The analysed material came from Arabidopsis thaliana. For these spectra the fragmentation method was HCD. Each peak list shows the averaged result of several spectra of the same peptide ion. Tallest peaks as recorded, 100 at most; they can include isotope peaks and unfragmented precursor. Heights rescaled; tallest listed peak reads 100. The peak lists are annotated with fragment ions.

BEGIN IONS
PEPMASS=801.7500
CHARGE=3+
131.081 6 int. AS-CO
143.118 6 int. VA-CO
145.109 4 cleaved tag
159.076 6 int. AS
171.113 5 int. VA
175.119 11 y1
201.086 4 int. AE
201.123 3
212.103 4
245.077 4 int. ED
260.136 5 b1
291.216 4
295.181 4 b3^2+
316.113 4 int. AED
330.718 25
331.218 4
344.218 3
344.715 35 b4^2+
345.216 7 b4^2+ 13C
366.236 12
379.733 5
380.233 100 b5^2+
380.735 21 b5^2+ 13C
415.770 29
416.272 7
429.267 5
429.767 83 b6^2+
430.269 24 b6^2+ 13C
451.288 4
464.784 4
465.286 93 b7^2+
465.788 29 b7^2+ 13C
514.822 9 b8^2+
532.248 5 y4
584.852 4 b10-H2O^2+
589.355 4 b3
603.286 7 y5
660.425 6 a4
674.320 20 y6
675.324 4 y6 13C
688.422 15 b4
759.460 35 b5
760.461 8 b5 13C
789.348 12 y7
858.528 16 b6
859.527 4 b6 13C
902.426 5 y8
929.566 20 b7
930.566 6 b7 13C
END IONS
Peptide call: [iTRAQ4plex]-DK[iTRAQ4plex]GVAVAVASAEDIDAANNER
Reliability: 0.99
Modified residues: an iTRAQ 4-plex tag on the N-terminus and an iTRAQ 4-plex tag on K2
Calculated monoisotopic mass: 2402.2281 Da
Matched intensity: 85%
Backbone bonds with an ion: 13 of 20
From protein: Presequence protease 1, chloroplastic/mitochondrial (PREP1, Q9LJL3)
Position in protein: 1050-1070
Taxon: Arabidopsis thaliana
Order taken from the database: K2-G3, A9-D13, N18-E20